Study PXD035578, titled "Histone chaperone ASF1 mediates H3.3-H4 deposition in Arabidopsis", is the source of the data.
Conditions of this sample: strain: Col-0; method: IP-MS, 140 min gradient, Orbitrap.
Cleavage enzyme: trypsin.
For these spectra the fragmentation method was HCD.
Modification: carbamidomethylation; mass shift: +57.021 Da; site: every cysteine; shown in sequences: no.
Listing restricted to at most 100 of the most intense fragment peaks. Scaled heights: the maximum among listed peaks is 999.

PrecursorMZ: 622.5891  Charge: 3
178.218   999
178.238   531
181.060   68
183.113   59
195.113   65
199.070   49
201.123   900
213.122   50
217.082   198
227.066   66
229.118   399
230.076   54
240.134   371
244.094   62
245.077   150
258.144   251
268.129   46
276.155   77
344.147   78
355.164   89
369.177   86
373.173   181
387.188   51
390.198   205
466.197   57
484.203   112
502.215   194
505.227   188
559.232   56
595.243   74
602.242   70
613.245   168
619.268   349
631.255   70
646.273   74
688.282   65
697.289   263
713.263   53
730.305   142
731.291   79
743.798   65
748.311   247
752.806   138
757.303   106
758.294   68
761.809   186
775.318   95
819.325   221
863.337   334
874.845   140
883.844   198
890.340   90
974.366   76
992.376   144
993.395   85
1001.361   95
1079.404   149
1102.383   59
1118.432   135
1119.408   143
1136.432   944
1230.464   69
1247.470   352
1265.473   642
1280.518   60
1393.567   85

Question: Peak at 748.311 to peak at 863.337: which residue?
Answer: Subtraction gives 115.026, which matches the residue mass of aspartate (D) (115.027).

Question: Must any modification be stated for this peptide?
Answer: No, none.

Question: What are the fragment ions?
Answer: y2 276.155, y3 390.198, y4 505.227, y5 619.268, y6 748.311, y7 863.337, y8 992.376, y9 1079.404, y10 1136.432, y11 1265.473, y12 1393.567, y12++ 697.289, y13++ 761.809, y14++ 819.325, y15++ 883.844, b2 229.118, b3 344.147, b9++ 502.215, y2-H2O 258.144, y3-NH3 373.173, y5-NH3 602.242, y6-H2O 730.305, y6-NH3 731.291, y8-H2O 974.366, y10-NH3 1119.408, y12-H2O++ 688.282, y13-H2O++ 752.806, y15-H2O++ 874.845, b11-NH3 1230.464, a2 201.123, internal-SE-H2O 199.070, internal-SE 217.082, internal-ED-H2O 227.066, internal-ND 230.076, internal-EN 244.094, internal-ED 245.077, internal-EKE-H2O 369.177, internal-EKE 387.188

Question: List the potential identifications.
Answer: VEDEKEGSEDENDNEK (0.99)

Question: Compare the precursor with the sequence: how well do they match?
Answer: That is an error of +0.4 ppm, since the calculated m/z is 622.5888.